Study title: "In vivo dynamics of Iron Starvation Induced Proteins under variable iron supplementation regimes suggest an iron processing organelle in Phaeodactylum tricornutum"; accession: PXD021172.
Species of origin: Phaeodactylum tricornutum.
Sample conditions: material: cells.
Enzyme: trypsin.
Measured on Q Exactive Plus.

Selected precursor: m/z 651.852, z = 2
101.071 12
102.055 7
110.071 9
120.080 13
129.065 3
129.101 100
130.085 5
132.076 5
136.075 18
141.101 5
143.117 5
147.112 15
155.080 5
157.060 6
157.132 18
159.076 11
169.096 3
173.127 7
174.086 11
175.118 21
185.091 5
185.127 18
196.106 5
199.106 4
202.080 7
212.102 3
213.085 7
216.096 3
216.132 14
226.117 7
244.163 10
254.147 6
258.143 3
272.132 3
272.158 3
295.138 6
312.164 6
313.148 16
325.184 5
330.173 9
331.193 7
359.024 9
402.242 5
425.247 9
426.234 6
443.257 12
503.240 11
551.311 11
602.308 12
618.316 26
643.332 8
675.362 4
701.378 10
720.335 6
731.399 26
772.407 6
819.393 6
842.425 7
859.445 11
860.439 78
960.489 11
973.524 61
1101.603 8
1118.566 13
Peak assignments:
129.101,y1-H2O+
130.085,y1-NH3+
147.112,y1+
157.132,a2+
185.127,b2+
244.163,y2+
254.147,b3-H2O+
258.143,internal SAV
272.158,b3+
325.184,b4-H2O+
331.193,y3+
426.234,b5-H2O+
503.240,y5+
602.308,b7+
643.332,p-NH3++
701.378,b8+
772.407,y8+
842.425,y9-NH3+
859.445,y9+
960.489,y10+
1118.566,y12+
Best match: LASATSAVVGDSPK (99%)
Modifications: none | Elemental formula: C55H95N15O21 | Calculated mass: 1301.6827 Da | Matched intensity: 37% | Backbone bonds with an ion: 11 of 13 | Protein match: J domain-containing protein (PTTT1_LOCUS41896, A0A8J9TJS1) | Residues: 106-119 | Protein's organism: Phaeodactylum tricornutum
Looks chimeric with: NSKIEISELNR (2+, m/z 651.85): y1+ 175.118, b2+ 202.080, b3+ 330.173, y3+ 402.242, b4+ 443.257, y5+ 618.316, y6+ 731.399, y7+ 860.439, y8+ 973.524